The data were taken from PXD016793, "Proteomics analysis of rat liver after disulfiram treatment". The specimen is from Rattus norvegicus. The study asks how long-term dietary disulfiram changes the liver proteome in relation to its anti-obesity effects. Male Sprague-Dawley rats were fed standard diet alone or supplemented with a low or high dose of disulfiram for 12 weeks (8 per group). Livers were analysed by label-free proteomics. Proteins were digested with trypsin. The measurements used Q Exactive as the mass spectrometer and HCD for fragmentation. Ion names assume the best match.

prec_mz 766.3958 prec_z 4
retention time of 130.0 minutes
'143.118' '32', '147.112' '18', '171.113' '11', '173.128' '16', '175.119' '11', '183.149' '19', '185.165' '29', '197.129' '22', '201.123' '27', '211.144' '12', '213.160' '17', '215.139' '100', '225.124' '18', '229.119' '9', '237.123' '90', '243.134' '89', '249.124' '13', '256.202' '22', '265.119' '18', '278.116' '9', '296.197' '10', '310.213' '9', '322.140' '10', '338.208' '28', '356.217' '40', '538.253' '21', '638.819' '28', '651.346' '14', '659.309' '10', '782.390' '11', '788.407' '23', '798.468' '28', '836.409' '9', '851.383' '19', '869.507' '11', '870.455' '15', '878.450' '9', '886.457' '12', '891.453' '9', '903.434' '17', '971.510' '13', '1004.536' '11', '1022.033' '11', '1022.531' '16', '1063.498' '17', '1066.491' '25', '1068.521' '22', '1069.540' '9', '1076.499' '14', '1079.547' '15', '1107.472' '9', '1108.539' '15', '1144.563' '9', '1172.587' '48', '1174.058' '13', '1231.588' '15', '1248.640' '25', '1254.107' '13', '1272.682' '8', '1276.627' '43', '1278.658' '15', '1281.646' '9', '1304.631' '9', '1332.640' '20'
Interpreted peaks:
m/z 147.112: y1 +K
m/z 538.253: y5
m/z 651.346: y6 +L
m/z 788.407: y7 +H
m/z 903.434: y8 +N(deam)
m/z 1066.491: y9 +Y
m/z 1276.627: y11 +PI
m/z 638.819: y11^2
m/z 971.510: y17^2
m/z 1022.033: y18^2 +T
m/z 1079.547: y19^2 +D
m/z 1172.587: y21^2 +GE
m/z 1254.107: y22^2 +Y
m/z 836.409: y22^3
m/z 1304.631: y23^2 +T
m/z 243.134: b2 +EL
m/z 356.217: b3 +L
m/z 225.124: b2-H2O
m/z 338.208: b3-H2O
m/z 215.139: a2
m/z 143.118: int(LG-CO)
m/z 171.113: int(LG)
m/z 173.128: int(VT-CO)
m/z 183.149: int(PL-CO)
m/z 185.165: int(LV-CO)
m/z 201.123: int(VT)
m/z 211.144: int(PL)
m/z 213.160: int(LV)
m/z 237.123: int(TY-CO)
m/z 265.119: int(TY)
m/z 322.140: int(TYG)
m/z 1022.531: y18^2+i
First choice: ELLVTYGEDTADRPLLPIYN(deam)HLGYGNK (high, 99%)
Modifications: deamidation on N20
Share of listed intensity explained: 67%
Protein: Cytochrome P450 2D26 (Cyp2d26, P10634)
Protein positions: 92-118
Species: Rattus norvegicus
Observed mass: 3061.554 Da